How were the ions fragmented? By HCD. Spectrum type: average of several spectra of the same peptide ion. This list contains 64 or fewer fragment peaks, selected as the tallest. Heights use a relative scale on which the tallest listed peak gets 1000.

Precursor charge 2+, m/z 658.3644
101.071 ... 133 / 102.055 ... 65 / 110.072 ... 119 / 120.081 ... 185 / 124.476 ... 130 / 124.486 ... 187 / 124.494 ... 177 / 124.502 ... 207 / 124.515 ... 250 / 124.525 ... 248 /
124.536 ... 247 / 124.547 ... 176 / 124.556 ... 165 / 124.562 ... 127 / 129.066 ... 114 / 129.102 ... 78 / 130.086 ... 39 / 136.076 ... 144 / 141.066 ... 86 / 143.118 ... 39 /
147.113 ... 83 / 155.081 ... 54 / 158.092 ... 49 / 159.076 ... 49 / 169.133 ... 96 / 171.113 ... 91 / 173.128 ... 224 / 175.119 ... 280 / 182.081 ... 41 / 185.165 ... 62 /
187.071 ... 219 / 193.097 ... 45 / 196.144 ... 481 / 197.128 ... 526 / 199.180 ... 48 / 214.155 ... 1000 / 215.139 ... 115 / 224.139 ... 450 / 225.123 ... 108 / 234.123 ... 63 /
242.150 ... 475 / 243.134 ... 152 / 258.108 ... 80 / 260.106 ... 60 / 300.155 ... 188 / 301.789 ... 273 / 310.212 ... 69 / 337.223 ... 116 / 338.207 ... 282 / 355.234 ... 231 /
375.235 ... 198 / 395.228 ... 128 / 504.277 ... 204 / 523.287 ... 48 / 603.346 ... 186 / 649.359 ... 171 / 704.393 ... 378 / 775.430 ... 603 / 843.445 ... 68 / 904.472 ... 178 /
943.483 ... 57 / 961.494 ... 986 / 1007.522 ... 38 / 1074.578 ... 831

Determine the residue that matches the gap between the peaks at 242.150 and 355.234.
A difference of 113.084 is observed; it matches leucine or isoleucine (L/I), residue mass 113.084.

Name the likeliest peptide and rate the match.
QLLGEATVESLR
ID confidence: almost certain

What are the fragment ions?
  101.071 a1
  102.055 imm(E)
  143.118 internal LG-CO
  158.092 y1-NH3
  159.076 internal GE-CO
  171.113 internal LG
  175.119 y1
  187.071 internal GE
  214.155 a2
  224.139 b2-H2O
  225.123 b2-NH3
  242.150 b2
  258.108 internal GEA
  300.155 internal LGE
  337.223 b3-H2O
  338.207 b3-NH3
  355.234 b3
  375.235 y3
  395.228 b4-NH3
  504.277 y4
  523.287 b5-H2O
  603.346 y5
  649.359 prec-H2O^2+
  704.393 y6
  775.430 y7
  904.472 y8
  943.483 y9-H2O
  961.494 y9
  1074.578 y10

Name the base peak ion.
Identity of m/z 214.155: a2 - the first 2 residues (QL), charge 1+, minus CO.

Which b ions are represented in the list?
b2 and b3.

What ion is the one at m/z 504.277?
m/z 504.277 represents y4, namely the last 4 residues (ESLR), charge 1+.

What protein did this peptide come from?
Ferric siderophore reductase (fhuF, P39405), residues 200 to 211.